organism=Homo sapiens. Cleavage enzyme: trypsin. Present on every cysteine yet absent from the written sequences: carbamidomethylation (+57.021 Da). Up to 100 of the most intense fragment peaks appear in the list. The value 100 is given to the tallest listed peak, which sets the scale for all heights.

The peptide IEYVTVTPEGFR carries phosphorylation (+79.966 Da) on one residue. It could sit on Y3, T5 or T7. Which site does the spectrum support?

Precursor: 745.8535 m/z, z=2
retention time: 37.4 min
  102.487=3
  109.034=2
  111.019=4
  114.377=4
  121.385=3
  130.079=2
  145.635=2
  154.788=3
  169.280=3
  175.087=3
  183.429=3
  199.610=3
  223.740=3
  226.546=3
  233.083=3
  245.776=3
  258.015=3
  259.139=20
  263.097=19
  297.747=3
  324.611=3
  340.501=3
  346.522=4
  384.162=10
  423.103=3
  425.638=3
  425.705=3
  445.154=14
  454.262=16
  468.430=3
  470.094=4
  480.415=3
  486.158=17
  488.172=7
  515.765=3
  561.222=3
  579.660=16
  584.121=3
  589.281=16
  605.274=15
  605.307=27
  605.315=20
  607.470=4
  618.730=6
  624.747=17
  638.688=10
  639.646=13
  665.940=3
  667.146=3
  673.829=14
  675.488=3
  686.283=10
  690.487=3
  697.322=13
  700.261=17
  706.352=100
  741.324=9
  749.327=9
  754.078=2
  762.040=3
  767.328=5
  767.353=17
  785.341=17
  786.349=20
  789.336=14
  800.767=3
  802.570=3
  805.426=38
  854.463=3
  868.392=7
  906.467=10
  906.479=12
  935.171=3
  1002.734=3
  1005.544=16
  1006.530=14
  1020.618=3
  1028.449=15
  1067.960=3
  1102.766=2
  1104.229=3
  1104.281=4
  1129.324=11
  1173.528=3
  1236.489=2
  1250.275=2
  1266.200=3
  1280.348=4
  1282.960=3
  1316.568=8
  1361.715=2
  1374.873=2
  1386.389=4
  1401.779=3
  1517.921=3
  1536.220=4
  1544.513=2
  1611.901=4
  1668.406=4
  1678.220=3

Y3 is the modified position, so the peptide reads IEY[Phospho]VTVTPEGFR. Y3 fits b3 at 486.158, y8 at 906.467 and y9 at 1005.544; the alternative, T5, fails to. A fit to y6 at 706.352, b6 at 785.341 and y7 at 805.426 is obtained with Y3 and not with T7.

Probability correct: 99%
What each peak is:
* 486.158 = b3
* 605.307 = y5
* 686.283 = b5
* 706.352 = y6
* 767.328 = b6-H2O
* 785.341 = b6
* 805.426 = y7
* 868.392 = b7-H2O
* 906.467 = y8
* 1005.544 = y9
* 1316.568 = b11